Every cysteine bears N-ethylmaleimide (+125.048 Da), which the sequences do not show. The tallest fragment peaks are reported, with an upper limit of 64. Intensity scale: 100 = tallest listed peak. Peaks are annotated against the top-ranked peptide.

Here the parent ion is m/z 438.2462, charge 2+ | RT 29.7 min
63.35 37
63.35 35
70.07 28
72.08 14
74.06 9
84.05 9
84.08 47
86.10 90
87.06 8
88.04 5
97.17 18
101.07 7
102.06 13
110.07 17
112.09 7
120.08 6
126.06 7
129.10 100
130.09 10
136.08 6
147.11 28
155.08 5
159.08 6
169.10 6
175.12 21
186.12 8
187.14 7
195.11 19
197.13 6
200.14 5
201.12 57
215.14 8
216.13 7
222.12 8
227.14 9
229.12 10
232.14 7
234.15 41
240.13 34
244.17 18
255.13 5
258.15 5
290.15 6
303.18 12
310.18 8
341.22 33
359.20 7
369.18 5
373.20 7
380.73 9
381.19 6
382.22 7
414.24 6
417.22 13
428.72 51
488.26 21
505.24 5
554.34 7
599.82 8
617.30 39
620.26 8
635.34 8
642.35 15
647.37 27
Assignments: 147.11 (y1 +K); 234.15 (y2 +S); 647.37 (y6); 380.73 (y7(2+) +I); 229.12 (b2 +DI); 414.24 (b4 +GK); 642.35 (b6 +ID); 129.10 (y1-H2O); 130.09 (y1-NH3); 216.13 (y2-H2O); 88.04 (a1); 201.12 (a2); 258.15 (a3); 84.08 (immonium K-NH3); 86.10 (immonium L/I)
Candidate: DIGKIDSK - 99%
Modified residues: none
Chemical formula: C37H66N10O14
Precursor mass error: +2.1 ppm
Share of listed intensity explained: 42%
Precursor neutral mass: 874.478 Da
Residues whose order the peaks leave open: G3-K4, I5-D6

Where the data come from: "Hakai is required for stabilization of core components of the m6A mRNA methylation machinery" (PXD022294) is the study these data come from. The sample was taken from Drosophila melanogaster. Enzyme used for proteolysis: trypsin. Mass spectrometer Q Exactive Plus, fragmentation HCD.